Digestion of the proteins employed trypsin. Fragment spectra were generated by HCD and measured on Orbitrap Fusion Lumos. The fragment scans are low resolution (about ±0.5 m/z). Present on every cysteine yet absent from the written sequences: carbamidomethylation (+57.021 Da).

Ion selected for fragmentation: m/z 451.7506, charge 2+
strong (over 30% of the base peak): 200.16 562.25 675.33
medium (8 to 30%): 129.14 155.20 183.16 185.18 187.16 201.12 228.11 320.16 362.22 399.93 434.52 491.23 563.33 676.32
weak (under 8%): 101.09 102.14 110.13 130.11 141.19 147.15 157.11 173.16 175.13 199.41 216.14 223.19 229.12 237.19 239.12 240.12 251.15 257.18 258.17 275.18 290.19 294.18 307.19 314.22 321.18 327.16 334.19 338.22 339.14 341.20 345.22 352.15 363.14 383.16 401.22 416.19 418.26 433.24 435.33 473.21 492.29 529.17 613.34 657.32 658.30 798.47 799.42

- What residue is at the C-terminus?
  Lysine (K)

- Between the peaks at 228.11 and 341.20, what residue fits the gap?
  Difference 113.09, in line with leucine or isoleucine (L/I) (residue mass 113.08).

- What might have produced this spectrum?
  NILAESQK (0.99)

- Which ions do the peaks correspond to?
  129.14 y1-18 | 147.15 y1 | 200.16 a2 | 228.11 b2 | 257.18 y2-18 | 258.17 y2-17 | 275.18 y2 | 341.20 b3 | 345.22 y3-17 | 362.22 y3 | 363.14 y3 iso1 | 473.21 y4-18 | 491.23 y4 | 492.29 y4 iso1 | 562.25 y5 | 563.33 y5 iso1 | 657.32 y6-18 | 675.33 y6 | 676.32 y6 iso1

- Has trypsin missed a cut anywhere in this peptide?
  It has none.

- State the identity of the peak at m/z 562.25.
  What appears at m/z 562.25 is y5, namely the last 5 residues (AESQK), charge 1+.

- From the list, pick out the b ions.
  b2 and b3.

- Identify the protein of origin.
  Myosin light chain kinase 2, skeletal/cardiac muscle (MYLK2, Q9H1R3), residues 198 to 205.